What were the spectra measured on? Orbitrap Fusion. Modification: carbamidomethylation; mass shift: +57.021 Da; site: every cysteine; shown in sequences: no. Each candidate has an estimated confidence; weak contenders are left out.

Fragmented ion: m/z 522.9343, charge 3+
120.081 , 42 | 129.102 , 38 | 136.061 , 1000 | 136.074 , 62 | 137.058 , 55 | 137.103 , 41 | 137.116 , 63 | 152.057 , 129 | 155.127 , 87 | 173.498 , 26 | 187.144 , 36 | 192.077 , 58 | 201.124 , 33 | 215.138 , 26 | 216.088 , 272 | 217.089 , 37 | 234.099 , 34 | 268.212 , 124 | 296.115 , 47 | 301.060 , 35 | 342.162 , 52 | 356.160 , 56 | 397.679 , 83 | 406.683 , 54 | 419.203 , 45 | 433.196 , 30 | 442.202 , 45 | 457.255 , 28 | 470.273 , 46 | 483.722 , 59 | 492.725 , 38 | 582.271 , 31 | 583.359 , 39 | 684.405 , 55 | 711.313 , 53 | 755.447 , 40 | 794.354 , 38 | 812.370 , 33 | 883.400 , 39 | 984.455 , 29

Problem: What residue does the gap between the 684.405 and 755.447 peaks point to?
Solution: Here the gap is 71.042, a match for alanine (A) with its residue mass of 71.037.

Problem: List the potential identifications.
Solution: HR[+10.0083]DYETATLSDIK[+8.0142] (99%)

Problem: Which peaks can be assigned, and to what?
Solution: imm(Y) at 136.074, y1-H2O+ at 137.116, y1+ at 155.127, y2+ at 268.212, b5++ at 356.160, b6-H2O++ at 397.679, b6++ at 406.683, b3+ at 419.203, b7-H2O++ at 433.196, b7++ at 442.202, y4+ at 470.273, b8-H2O++ at 483.722, b8++ at 492.725, b4+ at 582.271, y5+ at 583.359, y6+ at 684.405, b5+ at 711.313, y7+ at 755.447, b6-H2O+ at 794.354, b6+ at 812.370, b7+ at 883.400, b8+ at 984.455

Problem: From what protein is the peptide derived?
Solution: Alpha-actinin-4 (ACTN4, O43707), residues 438 to 450.